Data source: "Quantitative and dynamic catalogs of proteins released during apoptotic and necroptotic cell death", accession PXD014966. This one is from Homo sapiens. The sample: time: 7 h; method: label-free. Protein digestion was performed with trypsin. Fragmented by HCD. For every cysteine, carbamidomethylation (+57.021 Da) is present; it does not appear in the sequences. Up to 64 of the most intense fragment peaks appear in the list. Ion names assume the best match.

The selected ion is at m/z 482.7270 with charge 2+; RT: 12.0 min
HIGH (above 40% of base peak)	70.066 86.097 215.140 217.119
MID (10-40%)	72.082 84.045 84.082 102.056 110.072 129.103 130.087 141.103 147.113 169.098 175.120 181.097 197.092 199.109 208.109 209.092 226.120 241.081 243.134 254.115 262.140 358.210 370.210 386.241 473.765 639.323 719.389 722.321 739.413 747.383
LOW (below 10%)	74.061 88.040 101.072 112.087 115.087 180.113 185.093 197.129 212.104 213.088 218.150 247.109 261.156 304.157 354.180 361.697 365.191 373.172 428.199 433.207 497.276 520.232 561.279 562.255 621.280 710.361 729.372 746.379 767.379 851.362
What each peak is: y(1) +K = 147.113, y(2) +D = 262.140, y(4) +EE = 520.232, y(5) +T = 621.280, y(6) +T = 722.321, y(7) +E = 851.362, b(2) +LE = 243.134, y(1)-H2O = 129.103, y(1)-NH3 = 130.087, y(3)-H2O = 373.172, a(2) = 215.140, immonium T = 74.061, immonium E-H2O = 84.045, immonium K-NH3 = 84.082, immonium L/I = 86.097, immonium D = 88.040, immonium E = 102.056
Match: LETTEEDK
Conf.: almost certain, 99%
Molecular formula: C39H65N9O19
Calculated mass: 963.4397 Da
Precursor error: -0.2 ppm
Intensity explained: 37%
Bonds covered: 6 of 7
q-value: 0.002
Source protein: tRNA methyltransferase 10 homolog C (TRMT10C, Q7L0Y3)
Species: Homo sapiens
Observed mass: 963.439 Da
Stretches of unproven order: none